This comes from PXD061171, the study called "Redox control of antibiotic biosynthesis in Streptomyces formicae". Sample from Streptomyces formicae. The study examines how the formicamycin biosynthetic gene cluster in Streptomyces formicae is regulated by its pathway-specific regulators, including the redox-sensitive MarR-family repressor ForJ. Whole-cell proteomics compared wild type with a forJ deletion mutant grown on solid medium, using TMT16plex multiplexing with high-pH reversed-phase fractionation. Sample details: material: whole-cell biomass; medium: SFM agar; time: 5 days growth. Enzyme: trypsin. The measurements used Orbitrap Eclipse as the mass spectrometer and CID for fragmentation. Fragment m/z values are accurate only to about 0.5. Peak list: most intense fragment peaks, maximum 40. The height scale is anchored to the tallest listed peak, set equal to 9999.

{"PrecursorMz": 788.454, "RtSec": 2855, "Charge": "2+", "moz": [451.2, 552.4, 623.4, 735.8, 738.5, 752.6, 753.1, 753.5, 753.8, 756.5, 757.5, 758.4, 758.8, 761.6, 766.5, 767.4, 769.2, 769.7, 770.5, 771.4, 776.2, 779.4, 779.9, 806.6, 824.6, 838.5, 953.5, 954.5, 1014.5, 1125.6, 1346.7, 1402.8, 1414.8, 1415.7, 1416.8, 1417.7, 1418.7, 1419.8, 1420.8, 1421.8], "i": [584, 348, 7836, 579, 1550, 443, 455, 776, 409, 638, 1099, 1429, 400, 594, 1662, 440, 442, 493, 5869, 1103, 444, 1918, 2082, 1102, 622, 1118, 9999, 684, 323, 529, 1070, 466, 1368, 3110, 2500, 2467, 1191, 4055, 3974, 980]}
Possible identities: {"(tmtpro)-TRFEDATK(tmtpro)": "99%"}
Mods: a TMTpro tag on the N-terminus and a TMTpro tag on K8
Chemical formula: C57[13C]14H116N14[15N]4O21
Theoretical neutral mass: 1574.8914 Da
Matched intensity: 37%
Cleavages seen: 5 of 7
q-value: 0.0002
Protein match: D-alanyl-D-alanine carboxypeptidase (KY5_7512, A0A291QL29)
Neutral mass: 1574.893 Da
Residues whose order the peaks leave open: T1-R2, F3-E4
Peak labels: 451.2 y1; 552.4 y2; 623.4 y3; 738.5 y4; 1014.5 y6; 838.5 b4; 953.5 b5; 1125.6 b7; 779.4 precursor-18^2; 954.5 b5 iso1